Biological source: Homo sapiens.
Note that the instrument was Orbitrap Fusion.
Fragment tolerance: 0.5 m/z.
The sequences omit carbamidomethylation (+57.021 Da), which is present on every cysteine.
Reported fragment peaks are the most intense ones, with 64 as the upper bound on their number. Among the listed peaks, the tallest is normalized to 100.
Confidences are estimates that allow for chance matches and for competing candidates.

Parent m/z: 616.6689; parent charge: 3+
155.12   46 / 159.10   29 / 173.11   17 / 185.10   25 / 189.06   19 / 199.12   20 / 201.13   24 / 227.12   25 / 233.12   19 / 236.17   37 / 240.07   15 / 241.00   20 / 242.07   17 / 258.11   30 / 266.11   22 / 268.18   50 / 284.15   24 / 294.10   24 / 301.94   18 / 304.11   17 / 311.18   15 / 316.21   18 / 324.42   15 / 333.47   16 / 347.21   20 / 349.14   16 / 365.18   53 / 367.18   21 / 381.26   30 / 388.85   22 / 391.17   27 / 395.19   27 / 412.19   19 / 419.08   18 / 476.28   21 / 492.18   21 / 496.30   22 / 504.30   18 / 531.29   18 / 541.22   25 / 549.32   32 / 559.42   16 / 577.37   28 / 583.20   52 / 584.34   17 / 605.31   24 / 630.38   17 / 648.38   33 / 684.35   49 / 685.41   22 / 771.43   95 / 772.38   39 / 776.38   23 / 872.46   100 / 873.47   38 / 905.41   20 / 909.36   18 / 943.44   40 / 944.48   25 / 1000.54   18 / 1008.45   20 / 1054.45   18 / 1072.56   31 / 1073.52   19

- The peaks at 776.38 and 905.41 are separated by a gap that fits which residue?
  The two peaks differ by 129.03; this matches glutamate (E), residue mass 129.04.

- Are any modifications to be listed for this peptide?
  Yes, modified as follows: a heavy SILAC label on K2 and a heavy SILAC label on K17.

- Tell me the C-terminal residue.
  Lysine, i.e. K.

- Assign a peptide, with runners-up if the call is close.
  VK(+8)EPSVQEATSTSDILK(+8)
Conf.: 0.99

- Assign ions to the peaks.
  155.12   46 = y1 / 159.10   29 = n/a / 173.11   17 = n/a / 185.10   25 = n/a / 189.06   19 = n/a / 199.12   20 = n/a / 201.13   24 = n/a / 227.12   25 = n/a / 233.12   19 = n/a / 236.17   37 = b2 / 240.07   15 = n/a / 241.00   20 = n/a / 242.07   17 = n/a / 258.11   30 = n/a / 266.11   22 = n/a / 268.18   50 = y2 / 284.15   24 = n/a / 294.10   24 = n/a / 301.94   18 = n/a / 304.11   17 = n/a / 311.18   15 = n/a / 316.21   18 = n/a / 324.42   15 = n/a / 333.47   16 = n/a / 347.21   20 = b3-H2O / 349.14   16 = n/a / 365.18   53 = b3 / 367.18   21 = n/a / 381.26   30 = y3 / 388.85   22 = b7²⁺ / 391.17   27 = n/a / 395.19   27 = n/a / 412.19   19 = n/a / 419.08   18 = n/a / 476.28   21 = n/a / 492.18   21 = n/a / 496.30   22 = y4 / 504.30   18 = n/a / 531.29   18 = b5-H2O / 541.22   25 = n/a / 549.32   32 = b5 / 559.42   16 = n/a / 577.37   28 = n/a / 583.20   52 = y5 or b11²⁺ / 584.34   17 = n/a / 605.31   24 = n/a / 630.38   17 = b6-H2O / 648.38   33 = b6 / 684.35   49 = y6 / 685.41   22 = y6 isotope / 771.43   95 = y7 / 772.38   39 = y7 isotope / 776.38   23 = b7 / 872.46   100 = y8 / 873.47   38 = y8 isotope / 905.41   20 = b8 / 909.36   18 = n/a / 943.44   40 = y9 / 944.48   25 = y9 isotope / 1000.54   18 = n/a / 1008.45   20 = n/a / 1054.45   18 = n/a / 1072.56   31 = y10 / 1073.52   19 = y10 isotope

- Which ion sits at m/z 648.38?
  That's b6 at m/z 648.38, in other words the first 6 residues (VKEPSV), charge 1+.